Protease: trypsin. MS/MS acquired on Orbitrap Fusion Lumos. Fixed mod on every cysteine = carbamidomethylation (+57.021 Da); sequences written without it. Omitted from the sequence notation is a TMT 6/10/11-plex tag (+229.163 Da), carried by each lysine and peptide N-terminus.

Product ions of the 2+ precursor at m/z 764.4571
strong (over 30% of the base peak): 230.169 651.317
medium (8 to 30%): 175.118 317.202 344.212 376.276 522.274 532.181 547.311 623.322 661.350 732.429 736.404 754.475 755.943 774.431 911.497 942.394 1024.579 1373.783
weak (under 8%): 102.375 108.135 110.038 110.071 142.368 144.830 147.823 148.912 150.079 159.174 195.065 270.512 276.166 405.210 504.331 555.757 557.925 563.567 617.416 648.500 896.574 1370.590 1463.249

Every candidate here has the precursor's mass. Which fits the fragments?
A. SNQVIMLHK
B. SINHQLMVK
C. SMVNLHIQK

Choice C (SMVNLHIQK). Matched b and y ions per candidate: 2 for A, 2 for B and 10 for C.

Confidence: firm
Explained peaks:
* 110.071 = immonium H
* 230.169 = whole tag
* 317.202 = b(1)
* 376.276 = y(1)
* 504.331 = y(2)
* 547.311 = b(3)
* 617.416 = y(3)
* 661.350 = b(4)
* 754.475 = y(4)
* 755.943 = precursor-17^2
* 774.431 = b(5)
* 911.497 = b(6)
* 1024.579 = b(7)